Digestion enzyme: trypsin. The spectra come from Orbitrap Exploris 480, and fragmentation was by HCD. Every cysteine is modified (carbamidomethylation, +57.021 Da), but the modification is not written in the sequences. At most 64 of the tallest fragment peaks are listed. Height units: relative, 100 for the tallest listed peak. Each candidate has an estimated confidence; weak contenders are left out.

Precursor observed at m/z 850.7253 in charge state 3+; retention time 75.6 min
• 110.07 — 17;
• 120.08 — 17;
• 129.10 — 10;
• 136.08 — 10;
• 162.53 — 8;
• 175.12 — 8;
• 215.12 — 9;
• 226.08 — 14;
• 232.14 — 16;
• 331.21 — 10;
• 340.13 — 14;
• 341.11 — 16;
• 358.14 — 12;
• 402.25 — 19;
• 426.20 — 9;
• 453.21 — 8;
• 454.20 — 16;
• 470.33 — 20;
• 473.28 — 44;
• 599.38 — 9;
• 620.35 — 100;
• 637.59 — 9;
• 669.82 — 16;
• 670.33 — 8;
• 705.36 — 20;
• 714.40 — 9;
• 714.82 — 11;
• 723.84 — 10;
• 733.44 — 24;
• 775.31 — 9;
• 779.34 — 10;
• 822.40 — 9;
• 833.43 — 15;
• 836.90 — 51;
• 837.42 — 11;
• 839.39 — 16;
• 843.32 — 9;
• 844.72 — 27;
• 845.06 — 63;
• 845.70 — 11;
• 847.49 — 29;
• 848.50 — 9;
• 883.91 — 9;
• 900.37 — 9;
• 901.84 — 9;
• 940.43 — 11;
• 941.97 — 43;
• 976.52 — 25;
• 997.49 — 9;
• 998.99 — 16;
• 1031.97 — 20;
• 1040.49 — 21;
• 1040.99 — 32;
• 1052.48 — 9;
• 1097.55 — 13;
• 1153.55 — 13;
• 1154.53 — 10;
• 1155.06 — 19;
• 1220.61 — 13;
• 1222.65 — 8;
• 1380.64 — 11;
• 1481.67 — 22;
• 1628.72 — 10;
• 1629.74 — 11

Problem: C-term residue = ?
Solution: Arginine, symbol R.

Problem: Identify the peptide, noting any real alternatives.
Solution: QNDISINHFTCDEENIFAAVGR
Estimated confidence: near certain

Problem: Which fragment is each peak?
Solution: 175.12 -> y1 +R, 232.14 -> y2 +G, 331.21 -> y3 +V, 402.25 -> y4 +A, 473.28 -> y5 +A, 620.35 -> y6 +F, 733.44 -> y7 +I, 847.49 -> y8 +N, 976.52 -> y9 +E, 1220.61 -> y11 +DE, 1380.64 -> y12 +C, 1481.67 -> y13 +T, 1628.72 -> y14 +F, 940.43 -> y16 2+ +NH, 1040.49 -> y18 2+ +SI, 1154.53 -> y20 2+ +DI, 358.14 -> b3 +QND, 1031.97 -> y18-NH3 2+, 226.08 -> b2-NH3, 340.13 -> b3-H2O, 341.11 -> b3-NH3, 453.21 -> b4-H2O, 454.20 -> b4-NH3, 1052.48 -> b9-NH3, 900.37 -> b15-H2O 2+, 215.12 -> a2, 844.72 -> precursor-H2O 3+, 845.06 -> precursor-NH3 3+, 110.07 -> Imm-H, 120.08 -> Imm-F, 1040.99 -> y18 2+ isotope